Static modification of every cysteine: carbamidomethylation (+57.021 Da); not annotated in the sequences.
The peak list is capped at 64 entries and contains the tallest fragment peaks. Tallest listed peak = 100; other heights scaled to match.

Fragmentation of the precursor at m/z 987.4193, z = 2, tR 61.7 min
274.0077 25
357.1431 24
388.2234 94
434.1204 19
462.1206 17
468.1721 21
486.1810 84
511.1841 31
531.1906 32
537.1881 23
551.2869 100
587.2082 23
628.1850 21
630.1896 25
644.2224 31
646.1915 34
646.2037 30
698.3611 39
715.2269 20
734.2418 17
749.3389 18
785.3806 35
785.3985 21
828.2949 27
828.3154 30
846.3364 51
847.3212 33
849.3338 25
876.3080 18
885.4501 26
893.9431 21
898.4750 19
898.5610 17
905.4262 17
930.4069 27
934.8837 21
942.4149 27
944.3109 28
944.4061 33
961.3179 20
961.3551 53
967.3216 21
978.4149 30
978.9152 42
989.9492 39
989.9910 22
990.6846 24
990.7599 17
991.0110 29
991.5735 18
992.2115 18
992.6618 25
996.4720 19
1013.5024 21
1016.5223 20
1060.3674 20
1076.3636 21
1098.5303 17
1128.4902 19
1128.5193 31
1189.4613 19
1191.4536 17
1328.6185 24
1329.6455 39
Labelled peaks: 388.2234: y3, 551.2869: y4, 698.3611: y5, 785.3985: y6, 898.4750: y7, 1013.5024: y8, 1128.5193: y9, 357.1431: b4, 486.1810: b5, 646.2037: b6, 846.3364: b8, 961.3551: b9, 1076.3636: b10, 1189.4613: b11, 996.4720: y8-NH3, 468.1721: b5-H2O, 715.2269: b7-H2O, 828.3154: b8-H2O, 978.4149: precursor-H2O++, 978.9152: precursor-NH3++
Rank 1: SPDGECSIDDLSFYVNR
ID confidence: 0.99
Modified residues: only the fixed ones
Calculated monoisotopic mass: 1972.8473 Da
Matched intensity: 42%
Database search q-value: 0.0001
Peptide ends: one end was not made by the enzyme
Stretches of unproven order: S1-G4, S7-I8, V15-R17

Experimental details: Sample conditions: organism: Macaca fascicularis; material: sperm. Digest: trypsin. The spectra were recorded on timsTOF Pro.